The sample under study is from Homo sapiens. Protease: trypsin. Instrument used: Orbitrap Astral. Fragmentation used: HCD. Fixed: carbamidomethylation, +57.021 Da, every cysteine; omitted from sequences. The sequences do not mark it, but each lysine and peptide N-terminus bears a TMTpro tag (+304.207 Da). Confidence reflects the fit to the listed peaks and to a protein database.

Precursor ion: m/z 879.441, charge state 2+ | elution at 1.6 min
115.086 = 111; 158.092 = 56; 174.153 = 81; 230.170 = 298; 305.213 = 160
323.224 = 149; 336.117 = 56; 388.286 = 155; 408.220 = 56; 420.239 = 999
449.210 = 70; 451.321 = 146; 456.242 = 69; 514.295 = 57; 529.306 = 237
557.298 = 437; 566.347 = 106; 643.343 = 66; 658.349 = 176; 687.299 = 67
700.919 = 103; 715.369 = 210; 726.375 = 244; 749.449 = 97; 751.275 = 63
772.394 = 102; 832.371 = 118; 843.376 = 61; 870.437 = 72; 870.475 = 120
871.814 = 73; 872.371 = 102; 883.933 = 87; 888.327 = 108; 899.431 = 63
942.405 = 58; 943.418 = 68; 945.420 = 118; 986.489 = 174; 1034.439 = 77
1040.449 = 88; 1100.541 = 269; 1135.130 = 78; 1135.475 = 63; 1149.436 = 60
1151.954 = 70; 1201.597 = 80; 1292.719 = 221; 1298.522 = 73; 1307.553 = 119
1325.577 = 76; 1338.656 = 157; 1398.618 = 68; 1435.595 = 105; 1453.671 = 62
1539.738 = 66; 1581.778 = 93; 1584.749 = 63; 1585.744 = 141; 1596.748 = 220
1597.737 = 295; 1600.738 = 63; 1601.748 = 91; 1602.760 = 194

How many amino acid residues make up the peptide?
Its length is 10 residues.

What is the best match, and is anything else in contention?
DHTGGPYCDK, near certain, 99%

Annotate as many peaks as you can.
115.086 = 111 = none; 158.092 = 56 = none; 174.153 = 81 = none; 230.170 = 298 = none; 305.213 = 160 = intact tag
323.224 = 149 = none; 336.117 = 56 = none; 388.286 = 155 = none; 408.220 = 56 = none; 420.239 = 999 = b1
449.210 = 70 = none; 451.321 = 146 = y1; 456.242 = 69 = none; 514.295 = 57 = none; 529.306 = 237 = a2
557.298 = 437 = b2; 566.347 = 106 = y2; 643.343 = 66 = none; 658.349 = 176 = b3; 687.299 = 67 = none
700.919 = 103 = none; 715.369 = 210 = b4; 726.375 = 244 = y3; 749.449 = 97 = none; 751.275 = 63 = none
772.394 = 102 = b5; 832.371 = 118 = none; 843.376 = 61 = none; 870.437 = 72 = precursor-H2O++; 870.475 = 120 = none
871.814 = 73 = none; 872.371 = 102 = none; 883.933 = 87 = none; 888.327 = 108 = none; 899.431 = 63 = none
942.405 = 58 = none; 943.418 = 68 = none; 945.420 = 118 = none; 986.489 = 174 = y5; 1034.439 = 77 = none
1040.449 = 88 = none; 1100.541 = 269 = y7; 1135.130 = 78 = none; 1135.475 = 63 = none; 1149.436 = 60 = none
1151.954 = 70 = none; 1201.597 = 80 = y8; 1292.719 = 221 = none; 1298.522 = 73 = none; 1307.553 = 119 = b9
1325.577 = 76 = none; 1338.656 = 157 = y9; 1398.618 = 68 = none; 1435.595 = 105 = none; 1453.671 = 62 = none
1539.738 = 66 = none; 1581.778 = 93 = none; 1584.749 = 63 = none; 1585.744 = 141 = none; 1596.748 = 220 = none
1597.737 = 295 = none; 1600.738 = 63 = none; 1601.748 = 91 = none; 1602.760 = 194 = none